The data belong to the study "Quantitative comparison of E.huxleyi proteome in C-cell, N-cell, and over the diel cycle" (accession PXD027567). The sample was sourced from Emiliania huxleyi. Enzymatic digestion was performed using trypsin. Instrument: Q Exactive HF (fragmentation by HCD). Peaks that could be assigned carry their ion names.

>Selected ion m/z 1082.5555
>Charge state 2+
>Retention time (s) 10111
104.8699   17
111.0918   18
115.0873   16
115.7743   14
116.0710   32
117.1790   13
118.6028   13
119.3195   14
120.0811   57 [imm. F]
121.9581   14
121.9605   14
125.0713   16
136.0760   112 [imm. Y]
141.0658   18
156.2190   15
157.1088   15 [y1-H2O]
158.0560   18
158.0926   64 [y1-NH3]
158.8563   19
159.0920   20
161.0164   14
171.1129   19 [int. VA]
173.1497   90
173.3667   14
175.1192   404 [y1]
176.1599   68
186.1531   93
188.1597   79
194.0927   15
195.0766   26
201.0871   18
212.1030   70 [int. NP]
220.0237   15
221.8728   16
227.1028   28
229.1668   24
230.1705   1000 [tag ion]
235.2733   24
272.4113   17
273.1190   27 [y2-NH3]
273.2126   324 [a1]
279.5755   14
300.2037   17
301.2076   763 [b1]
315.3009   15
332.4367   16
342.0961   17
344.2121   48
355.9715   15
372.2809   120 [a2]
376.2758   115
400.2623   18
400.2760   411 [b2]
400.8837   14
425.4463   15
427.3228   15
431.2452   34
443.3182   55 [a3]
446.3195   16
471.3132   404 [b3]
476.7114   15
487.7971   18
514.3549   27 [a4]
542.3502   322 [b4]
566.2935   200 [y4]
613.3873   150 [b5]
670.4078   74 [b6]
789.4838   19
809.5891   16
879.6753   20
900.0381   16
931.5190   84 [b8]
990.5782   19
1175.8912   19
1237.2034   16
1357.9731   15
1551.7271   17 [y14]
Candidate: [TMT6plex]-AVAAAGFNPNNGLGDLYDR 99%
Bond coverage: 9 of 18 | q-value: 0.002 | Observed mass: 2163.096 Da